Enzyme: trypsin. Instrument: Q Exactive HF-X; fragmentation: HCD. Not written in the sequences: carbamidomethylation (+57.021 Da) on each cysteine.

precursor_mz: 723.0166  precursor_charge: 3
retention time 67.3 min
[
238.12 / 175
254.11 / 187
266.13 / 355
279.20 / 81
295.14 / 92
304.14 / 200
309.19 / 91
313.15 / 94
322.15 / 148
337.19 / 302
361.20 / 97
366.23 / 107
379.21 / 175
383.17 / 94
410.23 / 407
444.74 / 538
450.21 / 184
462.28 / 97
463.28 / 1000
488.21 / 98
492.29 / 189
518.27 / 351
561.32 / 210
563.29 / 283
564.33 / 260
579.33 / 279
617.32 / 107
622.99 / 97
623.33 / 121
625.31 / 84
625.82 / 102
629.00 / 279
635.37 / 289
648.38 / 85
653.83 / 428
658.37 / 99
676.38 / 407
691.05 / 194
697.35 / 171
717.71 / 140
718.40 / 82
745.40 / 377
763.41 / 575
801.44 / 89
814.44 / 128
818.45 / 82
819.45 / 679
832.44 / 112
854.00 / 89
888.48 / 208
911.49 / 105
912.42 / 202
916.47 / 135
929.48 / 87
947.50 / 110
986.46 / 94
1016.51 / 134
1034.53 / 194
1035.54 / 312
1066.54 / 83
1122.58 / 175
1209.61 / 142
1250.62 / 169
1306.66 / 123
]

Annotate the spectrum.
279.20 -> y2; 366.23 -> y3; 463.28 -> y4; 564.33 -> y5; 635.37 -> y6; 819.45 -> y8; 410.23 -> y8^2+; 986.46 -> y9; 322.15 -> b3; 450.21 -> b4; 563.29 -> b5; 676.38 -> b6; 763.41 -> b7; 947.50 -> b9; 1034.53 -> b10; 801.44 -> y8-18; 888.48 -> y9-98; 444.74 -> y9-98^2+; 1035.54 -> y10-98; 518.27 -> y10-98^2+; 1122.58 -> y11-98; 1209.61 -> y12-98; 1306.66 -> y13-98; 653.83 -> y13-98^2+; 697.35 -> y14-98^2+; 304.14 -> b3-18; 658.37 -> b6-18; 745.40 -> b7-18; 929.48 -> b9-18; 1016.51 -> b10-18; 1250.62 -> b12-98; 625.82 -> b12-98^2+; 648.38 -> a6; 266.13 -> int. HQ; 295.14 -> int. PSQ-18; 313.15 -> int. PSQ; 379.21 -> int. HQL; 492.29 -> int. HQLL

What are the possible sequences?
SPHQLLSPSSFS(+79.97)PSATPSQK(+4.03)
Estimated confidence: 0.99

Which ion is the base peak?
m/z 463.28 is y4: the last 4 residues (PSQK), charge 1+.

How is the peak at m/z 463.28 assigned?
You are looking at y4 at m/z 463.28, which corresponds to the last 4 residues (PSQK), charge 1+.

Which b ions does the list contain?
b3, b4, b5, b6, b7, b9 and b10.

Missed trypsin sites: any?
The peptide contains none.